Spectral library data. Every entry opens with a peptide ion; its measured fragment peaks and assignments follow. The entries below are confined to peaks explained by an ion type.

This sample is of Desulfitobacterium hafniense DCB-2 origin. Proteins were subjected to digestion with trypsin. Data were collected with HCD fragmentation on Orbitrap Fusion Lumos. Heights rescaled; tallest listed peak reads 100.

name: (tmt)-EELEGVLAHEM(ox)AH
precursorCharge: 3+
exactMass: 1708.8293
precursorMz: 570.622
peakList:
  102.056: 11  # immonium E
  110.072: 58  # immonium H
  156.078: 40  # y1
  209.105: 10  # y2-H2O
  227.116: 7  # y2
  230.172: 100  # intact tag
  288.632: 11  # y5-CH4SO^2
  310.153: 5  # y3-CH4SO
  320.632: 9  # y5^2
  331.221: 5  # a1
  338.149: 7  # int. AHE
  359.216: 16  # b1
  374.152: 6  # y3
  439.197: 10  # y4-CH4SO
  460.264: 7  # a2
  485.185: 12  # y4-H2O
  488.260: 34  # b2
  503.195: 6  # y4
  573.349: 6  # a3
  576.256: 13  # y5-CH4SO
  601.344: 33  # b3
  640.255: 7  # y5
  647.294: 10  # y6-CH4SO
  702.393: 4  # a4
  711.293: 6  # y6
  730.387: 20  # b4
  759.409: 5  # a5
  760.379: 6  # y7-CH4SO
  787.409: 87  # b5
  824.378: 5  # y7
  858.483: 16  # a6
  886.478: 36  # b6
  999.561: 13  # b7
  1070.599: 11  # b8
Reliability: 99%

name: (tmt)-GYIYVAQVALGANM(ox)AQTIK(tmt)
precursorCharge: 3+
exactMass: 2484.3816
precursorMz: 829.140
peakList:
  101.072: 6  # immonium Q
  136.076: 12  # immonium Y
  171.113: 5  # int. VA
  200.104: 20  # int. AQ
  230.171: 22  # intact tag
  243.110: 5  # int. GAN
  262.087: 7  # int. NM(ox)
  299.173: 10  # int. VAQ
  347.138: 4  # int. M(ox)AQ
  376.278: 65  # y1
  390.146: 4  # int. GANM(ox)
  422.262: 6  # a2
  450.258: 24  # b2
  489.363: 34  # y2
  535.347: 8  # a3
  563.343: 48  # b3
  590.411: 43  # y3
  698.411: 9  # a4
  700.465: 4  # y4-H2O
  701.444: 8  # y4-NH3
  718.471: 25  # y4
  726.406: 100  # b4
  789.508: 27  # y5
  797.479: 8  # a5
  825.475: 92  # b5
  868.516: 5  # a6
  872.545: 10  # y6-CH4SO
  896.514: 52  # b6
  986.587: 9  # y7-CH4SO
  996.579: 10  # a7
  1024.572: 56  # b7
  1057.622: 5  # y8-CH4SO
  1058.630: 5  # y8-CH4SO iso1
  1114.647: 15  # y9-CH4SO
  1123.642: 19  # b8
  1178.650: 5  # y9
  1194.681: 15  # b9
Reliability: 99%

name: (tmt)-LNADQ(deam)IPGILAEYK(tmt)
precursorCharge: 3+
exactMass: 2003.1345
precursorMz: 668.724
peakList:
  102.056: 4  # immonium E
  136.077: 10  # immonium Y
  155.083: 38  # int. PG
  157.135: 4  # int. LA-CO
  173.093: 4  # int. AE-CO
  185.130: 4  # int. LA
  201.088: 3  # int. AE
  230.172: 32  # intact tag
  268.168: 28  # int. IPG
  315.262: 2  # a1
  343.257: 9  # b1
  376.279: 38  # y1
  381.253: 5  # int. IPGI
  452.291: 2  # int. PGILA
  457.301: 8  # b2
  500.343: 3  # a3
  528.339: 6  # b3
  539.344: 39  # y2
  643.366: 41  # b4
  650.376: 5  # y3-H2O
  721.412: 2  # y4-H2O
  739.424: 37  # y4
  744.414: 15  # a5
  755.384: 2  # b5-NH3
  772.409: 100  # b5
  852.509: 22  # y5
  857.499: 15  # a6
  867.484: 2  # b6-H2O
  885.494: 61  # b6
  982.545: 2  # b7
  1022.618: 3  # y7
  1039.569: 32  # b8
  1119.670: 7  # y8
  1124.657: 2  # a9
  1152.654: 5  # b9
Reliability: 99%

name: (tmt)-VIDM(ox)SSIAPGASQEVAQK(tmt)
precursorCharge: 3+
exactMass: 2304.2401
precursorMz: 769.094
peakList:
  101.072: 4  # immonium Q
  155.083: 32  # int. PG
  198.089: 4  # int. SQ-H2O
  216.100: 14  # int. SQ
  226.120: 37  # int. APG
  230.172: 69  # intact tag
  258.111: 7  # int. QE
  263.072: 3  # int. DM(ox)
  301.246: 13  # a1
  313.153: 15  # int. PGAS
  329.241: 30  # b1
  345.143: 12  # int. SQE
  357.180: 3  # int. QEV
  376.279: 67  # y1
  414.331: 7  # a2
  441.213: 13  # int. PGASQ
  442.327: 27  # b2
  486.328: 5  # y2-H2O
  487.312: 12  # y2-NH3
  504.339: 53  # y2
  529.361: 6  # a3
  557.354: 83  # b3
  570.256: 18  # int. PGASQE
  575.376: 100  # y3
  622.351: 7  # y10^2
  640.391: 11  # b4-CH4SO
  657.419: 4  # y4-NH3
  674.445: 53  # y4
  704.391: 21  # b4
  727.424: 17  # b5-CH4SO
  773.412: 8  # b5-H2O
  785.477: 6  # y5-H2O
  786.463: 15  # y5-NH3
  791.423: 20  # b5
  803.488: 29  # y5
  814.457: 44  # b6-CH4SO
  850.462: 9  # a6
  860.445: 37  # b6-H2O
  878.456: 56  # b6
  914.522: 8  # y6-NH3
  927.542: 21  # b7-CH4SO
  931.547: 9  # y6
  963.545: 15  # a7
  973.529: 12  # b7-H2O
  991.540: 29  # b7
  998.578: 40  # b8-CH4SO
  1018.581: 16  # y7
  1034.584: 4  # a8
  1062.578: 51  # b8
  1089.615: 4  # y8
  1146.638: 8  # y9
  1226.669: 4  # y10-NH3
  1243.692: 28  # y10
Reliability: 99%

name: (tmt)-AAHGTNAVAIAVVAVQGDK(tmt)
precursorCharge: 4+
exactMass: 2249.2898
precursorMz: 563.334
peakList:
  101.072: 4  # immonium Q
  110.072: 16  # immonium H
  143.119: 7  # int. AV-CO
  171.114: 5  # int. AV
  185.130: 3  # int. AI
  228.136: 5  # int. VQ
  230.172: 60  # intact tag
  329.692: 19  # y4-H2O^2
  376.278: 79  # y1
  426.733: 23  # b7^2
  476.267: 37  # b8^2
  491.306: 14  # y2
  502.780: 3  # b9-H2O^2
  511.786: 100  # b9^2
  548.327: 67  # y3
  568.328: 72  # b10^2
  603.846: 99  # b11^2
  653.381: 21  # b12^2
  658.375: 6  # y4-H2O
  659.360: 22  # y4-NH3
  676.386: 37  # y4
  775.455: 7  # y5
  846.495: 3  # y6
  951.525: 6  # b8
  1022.561: 15  # b9
  1135.647: 5  # b10
  1206.683: 6  # b11
Reliability: 99%